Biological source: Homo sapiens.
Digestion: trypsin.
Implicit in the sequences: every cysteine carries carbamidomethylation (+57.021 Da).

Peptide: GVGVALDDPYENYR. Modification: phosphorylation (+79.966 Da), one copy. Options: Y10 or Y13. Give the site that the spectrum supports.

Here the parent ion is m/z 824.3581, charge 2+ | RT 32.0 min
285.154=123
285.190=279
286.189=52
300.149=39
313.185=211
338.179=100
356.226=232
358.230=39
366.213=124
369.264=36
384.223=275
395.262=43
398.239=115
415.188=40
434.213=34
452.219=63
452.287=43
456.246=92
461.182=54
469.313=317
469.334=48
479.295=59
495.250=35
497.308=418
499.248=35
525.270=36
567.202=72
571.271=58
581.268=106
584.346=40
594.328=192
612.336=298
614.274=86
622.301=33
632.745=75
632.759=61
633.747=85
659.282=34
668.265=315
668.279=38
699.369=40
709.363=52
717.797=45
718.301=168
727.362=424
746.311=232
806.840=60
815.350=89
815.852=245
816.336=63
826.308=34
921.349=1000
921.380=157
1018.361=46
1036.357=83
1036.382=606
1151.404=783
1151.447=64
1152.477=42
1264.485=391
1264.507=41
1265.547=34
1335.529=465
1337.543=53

The residue carrying it is Y10: GVGVALDDPY[+79.9663]ENYR. Compatible with y2 at 338.179, y3 at 452.219 and y4 at 581.268: Y10. Not compatible: Y13.

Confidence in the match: 99%
Annotated peaks:
y6	921.35
y8	1151.40
y7	1036.38
y10	1335.53
b8	727.36
b6	497.31
y9	1264.49
a6	469.31
y10^2+	668.27
b7	612.34
a4	285.19
b5	384.22
precursor-NH3^2+	815.85
y12^2+	746.31
a5	356.23
b4	313.19
b7-H2O	594.33
b5-H2O	366.21
y4	581.27
y2	338.18
precursor-H2O^2+	815.35
y9^2+	632.75
y8-H2O^2+	567.20
y3	452.22
b6-H2O	479.30
y7-H2O	1018.36
y11^2+	717.80
a8	699.37
y3-H2O	434.21